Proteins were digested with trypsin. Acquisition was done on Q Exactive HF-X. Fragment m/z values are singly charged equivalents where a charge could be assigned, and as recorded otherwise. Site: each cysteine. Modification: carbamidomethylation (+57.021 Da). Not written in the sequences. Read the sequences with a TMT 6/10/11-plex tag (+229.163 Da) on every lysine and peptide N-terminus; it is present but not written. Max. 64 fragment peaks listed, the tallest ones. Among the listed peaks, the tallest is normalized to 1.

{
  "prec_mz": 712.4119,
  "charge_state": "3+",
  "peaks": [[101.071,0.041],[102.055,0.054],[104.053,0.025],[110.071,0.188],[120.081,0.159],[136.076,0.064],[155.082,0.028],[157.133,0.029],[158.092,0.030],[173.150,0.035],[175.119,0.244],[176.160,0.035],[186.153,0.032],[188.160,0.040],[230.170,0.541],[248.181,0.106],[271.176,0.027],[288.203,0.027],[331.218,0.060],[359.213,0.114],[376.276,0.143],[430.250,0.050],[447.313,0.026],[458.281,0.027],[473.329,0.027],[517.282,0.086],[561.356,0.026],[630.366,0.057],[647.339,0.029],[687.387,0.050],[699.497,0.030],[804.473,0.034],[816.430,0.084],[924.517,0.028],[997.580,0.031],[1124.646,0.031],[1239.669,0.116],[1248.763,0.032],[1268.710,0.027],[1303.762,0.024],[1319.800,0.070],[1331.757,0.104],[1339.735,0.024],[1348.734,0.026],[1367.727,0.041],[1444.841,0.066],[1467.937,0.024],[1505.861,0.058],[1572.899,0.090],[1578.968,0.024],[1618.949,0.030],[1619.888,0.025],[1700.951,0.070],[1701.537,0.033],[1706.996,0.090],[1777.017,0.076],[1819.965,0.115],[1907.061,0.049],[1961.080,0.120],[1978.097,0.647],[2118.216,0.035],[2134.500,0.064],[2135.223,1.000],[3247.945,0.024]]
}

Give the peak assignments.
101.071 is immonium Q, 102.055 is immonium E, 120.081 is immonium F, 158.092 is y1-NH3, 175.119 is y1, 230.170 is intact tag, 271.176 is y2-NH3, 288.203 is y2, 331.218 is a1, 359.213 is b1, 430.250 is b2, 517.282 is b3, 630.366 is b4, 687.387 is b5, 804.473 is y6, 816.430 is b6, 924.517 is b13++, 1248.763 is y8, 1303.762 is a9, 1319.800 is y9, 1331.757 is b9, 1444.841 is b10, 1505.861 is y11, 1572.899 is b11, 1618.949 is y12, 1700.951 is b12, 1777.017 is y14, 2135.223 is p

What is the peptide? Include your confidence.
EASLGEASKLQQFLR [99%]

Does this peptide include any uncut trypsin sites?
1 missed: after K9.